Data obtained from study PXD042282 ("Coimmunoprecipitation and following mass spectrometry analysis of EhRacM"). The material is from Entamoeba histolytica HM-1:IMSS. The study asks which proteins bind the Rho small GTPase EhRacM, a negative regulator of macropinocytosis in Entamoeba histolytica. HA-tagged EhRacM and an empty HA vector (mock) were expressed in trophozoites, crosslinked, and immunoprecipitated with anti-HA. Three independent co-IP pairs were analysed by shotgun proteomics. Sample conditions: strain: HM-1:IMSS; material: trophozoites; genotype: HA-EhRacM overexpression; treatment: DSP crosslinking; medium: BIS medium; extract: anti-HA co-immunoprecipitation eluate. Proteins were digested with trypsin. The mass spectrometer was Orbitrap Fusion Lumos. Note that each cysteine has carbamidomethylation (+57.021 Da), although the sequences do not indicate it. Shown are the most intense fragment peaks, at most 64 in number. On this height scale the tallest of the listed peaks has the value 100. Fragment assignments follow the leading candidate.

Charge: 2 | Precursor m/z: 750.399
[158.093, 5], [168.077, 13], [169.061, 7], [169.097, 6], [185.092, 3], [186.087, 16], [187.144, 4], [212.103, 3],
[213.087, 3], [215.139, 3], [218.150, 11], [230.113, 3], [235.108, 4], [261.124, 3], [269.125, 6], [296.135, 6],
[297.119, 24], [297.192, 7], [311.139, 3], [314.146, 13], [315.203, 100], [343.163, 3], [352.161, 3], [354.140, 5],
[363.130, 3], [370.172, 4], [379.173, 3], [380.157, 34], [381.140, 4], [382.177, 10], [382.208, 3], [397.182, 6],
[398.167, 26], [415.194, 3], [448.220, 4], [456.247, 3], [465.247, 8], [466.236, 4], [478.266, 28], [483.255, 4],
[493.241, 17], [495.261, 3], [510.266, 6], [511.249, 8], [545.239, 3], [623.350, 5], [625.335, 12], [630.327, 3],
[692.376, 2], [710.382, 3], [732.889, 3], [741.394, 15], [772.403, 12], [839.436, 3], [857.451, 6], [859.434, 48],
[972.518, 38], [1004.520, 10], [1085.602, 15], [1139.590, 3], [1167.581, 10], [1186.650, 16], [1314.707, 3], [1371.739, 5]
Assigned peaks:
158.093 → a2
168.077 → b2-H2O
169.061 → b2-NH3
169.097 → internal PA
186.087 → b2
187.144 → internal TL-CO
212.103 → internal QT-H2O
215.139 → internal TL
218.150 → y2
230.113 → internal QT
235.108 → internal SF
261.124 → internal YP
296.135 → b3-H2O
297.119 → b3-NH3
297.192 → y3-H2O
311.139 → internal FY
314.146 → b3
315.203 → y3
382.177 → internal SFF
397.182 → b4-H2O
398.167 → b4-NH3
415.194 → b4
478.266 → y4
495.261 → internal ISFF
510.266 → b5-H2O
511.249 → b5-NH3
545.239 → internal SFFY
623.350 → b6-H2O
625.335 → y5
710.382 → b7-H2O
741.394 → p-H2O++
772.403 → y6
857.451 → b8-H2O
859.434 → y7
972.518 → y8
1004.520 → b9-H2O
1085.602 → y9
1167.581 → b10-H2O
1186.650 → y10
1314.707 → y11
1371.739 → y12
Sequence: QGQTLISFFYPAK (confidence 99%)
Modifications: none
Intensity explained: 80%
Bonds covered: 11 of 12
Precursor neutral mass: 1498.783 Da